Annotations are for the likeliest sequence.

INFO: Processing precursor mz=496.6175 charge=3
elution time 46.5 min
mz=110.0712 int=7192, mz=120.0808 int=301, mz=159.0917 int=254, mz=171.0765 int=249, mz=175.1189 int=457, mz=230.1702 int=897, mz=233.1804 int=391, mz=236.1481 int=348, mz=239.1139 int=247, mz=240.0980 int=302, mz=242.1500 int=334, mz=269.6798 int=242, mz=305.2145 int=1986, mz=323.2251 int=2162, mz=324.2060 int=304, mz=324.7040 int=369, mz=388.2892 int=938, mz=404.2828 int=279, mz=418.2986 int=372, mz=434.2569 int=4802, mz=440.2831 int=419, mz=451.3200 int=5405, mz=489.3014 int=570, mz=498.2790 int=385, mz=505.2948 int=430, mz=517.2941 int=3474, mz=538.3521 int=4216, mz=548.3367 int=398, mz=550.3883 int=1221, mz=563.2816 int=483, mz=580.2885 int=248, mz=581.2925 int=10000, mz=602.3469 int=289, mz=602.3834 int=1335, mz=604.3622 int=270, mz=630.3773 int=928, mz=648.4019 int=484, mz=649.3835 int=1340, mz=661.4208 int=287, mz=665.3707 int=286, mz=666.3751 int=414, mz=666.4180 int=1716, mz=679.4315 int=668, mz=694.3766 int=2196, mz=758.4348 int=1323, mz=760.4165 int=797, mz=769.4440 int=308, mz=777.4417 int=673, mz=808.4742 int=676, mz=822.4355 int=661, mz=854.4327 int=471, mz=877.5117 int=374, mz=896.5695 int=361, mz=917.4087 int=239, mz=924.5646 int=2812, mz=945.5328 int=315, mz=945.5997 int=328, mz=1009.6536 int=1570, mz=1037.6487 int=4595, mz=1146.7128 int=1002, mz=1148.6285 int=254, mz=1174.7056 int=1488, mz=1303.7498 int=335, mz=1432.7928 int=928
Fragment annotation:
- y1, 451.3200
- y2, 538.3521
- y2++, 269.6798
- b1, 434.2569
- b2, 581.2925
- b3, 694.3766
- b4, 822.4355
- y3-H2O, 648.4019
- y3-NH3, 649.3835
- y3-H2O++, 324.7040
- y4-NH3, 777.4417
- b2-CH4SO, 517.2941
- b2-H2O, 563.2816
- b3-CH4SO, 630.3773
- b4-CH4SO, 758.4348
- a3, 666.3751
- LQ internal, 242.1500
- whole tag, 305.2145
Proposed peptide: [TMTpro]-EM[Oxidation]LQQSK[TMTpro]
Match probability: 0.99
Alternatives: none
PTMs: a TMTpro tag on the N-terminus, oxidation on M2 and a TMTpro tag on K7; Formula: C51[13C]14H112N12[15N]4O20S; Monoisotopic mass: 1486.8311 Da; Precursor error: -0.3 ppm; Intensity explained: 50%; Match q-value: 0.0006; Neutral mass: 1486.831 Da; Stretches of unproven order: none

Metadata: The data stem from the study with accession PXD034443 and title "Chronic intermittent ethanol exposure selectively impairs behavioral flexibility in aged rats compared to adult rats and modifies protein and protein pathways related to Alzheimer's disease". organism=Rattus norvegicus. Experimental condition: material: hippocampus; time: young adult (8 weeks old at start); tmt mix: ethanol gavage and water gavage rats; fraction: 5. Protease used: trypsin. Note that the instrument was Q Exactive HF.